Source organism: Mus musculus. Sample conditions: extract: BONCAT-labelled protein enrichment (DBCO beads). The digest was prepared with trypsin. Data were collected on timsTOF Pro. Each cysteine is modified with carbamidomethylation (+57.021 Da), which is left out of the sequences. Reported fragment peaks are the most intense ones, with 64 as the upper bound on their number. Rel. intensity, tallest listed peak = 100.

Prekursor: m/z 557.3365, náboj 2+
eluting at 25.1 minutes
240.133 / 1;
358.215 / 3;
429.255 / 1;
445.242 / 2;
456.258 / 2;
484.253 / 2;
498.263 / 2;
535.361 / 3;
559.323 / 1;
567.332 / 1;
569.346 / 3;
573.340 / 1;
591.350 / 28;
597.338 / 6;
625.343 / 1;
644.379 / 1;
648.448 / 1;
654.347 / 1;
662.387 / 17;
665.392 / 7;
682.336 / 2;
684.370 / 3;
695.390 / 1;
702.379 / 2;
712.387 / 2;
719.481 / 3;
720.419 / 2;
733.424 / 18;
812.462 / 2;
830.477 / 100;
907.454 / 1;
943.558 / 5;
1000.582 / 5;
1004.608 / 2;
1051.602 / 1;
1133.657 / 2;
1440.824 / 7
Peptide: IGLPAAPFLSK
Confidence: secure
Chemical formula: C54H88N12O13 | Calculated mass: 1112.6594 Da | Matched intensity: 79% | Backbone bonds with an ion: 6 of 10 | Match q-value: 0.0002
Labelled peaks: {"591.350": "y5", "662.387": "y6", "733.424": "y7", "830.477": "y8", "943.558": "y9", "1000.582": "y10", "573.340": "y5-H2O", "644.379": "y6-H2O", "812.462": "y8-H2O", "240.133": "PAA internal", "358.215": "PFL internal", "445.242": "PFLS internal", "484.253": "PAAPF internal", "597.338": "PAAPFL internal"}